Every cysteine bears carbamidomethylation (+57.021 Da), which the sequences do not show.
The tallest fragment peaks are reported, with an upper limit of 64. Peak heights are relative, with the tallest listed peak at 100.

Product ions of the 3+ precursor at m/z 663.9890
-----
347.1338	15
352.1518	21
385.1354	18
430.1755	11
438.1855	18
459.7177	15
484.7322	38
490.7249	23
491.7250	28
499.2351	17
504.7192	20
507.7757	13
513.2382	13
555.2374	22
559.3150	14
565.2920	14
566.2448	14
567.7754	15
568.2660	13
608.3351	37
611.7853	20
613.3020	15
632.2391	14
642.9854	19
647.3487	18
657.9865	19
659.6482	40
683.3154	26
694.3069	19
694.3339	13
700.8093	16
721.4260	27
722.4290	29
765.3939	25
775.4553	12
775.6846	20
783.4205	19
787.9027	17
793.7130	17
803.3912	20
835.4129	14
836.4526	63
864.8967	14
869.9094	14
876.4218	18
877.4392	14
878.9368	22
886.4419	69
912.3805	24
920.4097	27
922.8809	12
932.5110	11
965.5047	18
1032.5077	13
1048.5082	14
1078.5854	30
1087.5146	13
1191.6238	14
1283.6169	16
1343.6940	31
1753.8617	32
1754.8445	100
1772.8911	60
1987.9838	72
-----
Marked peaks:
608.3351  y5
721.4260  y6
836.4526  y7
965.5047  y8
1078.5854  y9
1343.6940  y11
765.3939  y12²⁺
886.4419  y14²⁺
347.1338  b3
912.3805  b7
513.2382  b8²⁺
1753.8617  y14-H2O
1754.8445  y14-NH3
877.4392  y14-H2O²⁺
504.7192  b8-NH3²⁺
657.9865  p-H2O³⁺
565.2920  int WHQL
566.2448  int QNWH
Possible identities:
1. SMQNWHQLEN(deam)LSNFIK (0.99)
PTMs: deamidation on N10 | Elemental formula: C88H132N24O27S | Theoretical neutral mass: 1988.9414 Da | Precursor mass error: +1.9 ppm | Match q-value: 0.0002 | Protein match: Calponin-2 (CNN2, Q99439) | Organism: Homo sapiens | Precursor neutral mass: 1988.945 Da

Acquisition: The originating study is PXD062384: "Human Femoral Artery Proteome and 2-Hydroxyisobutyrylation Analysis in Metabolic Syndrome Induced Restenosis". The sample originates from Homo sapiens. The study examines how metabolic syndrome relates to restenosis after stenting in peripheral arterial disease, profiling the proteome and lysine 2-hydroxyisobutyrylation (Khib) in human femoral artery tissue. Whole-proteome and Khib-modified peptide analyses were performed on restenotic vessels from patients with and without metabolic syndrome. The protease used was trypsin. Spectra were acquired on timsTOF Pro. The software merged each recognised isotope cluster into one peak at charge 1.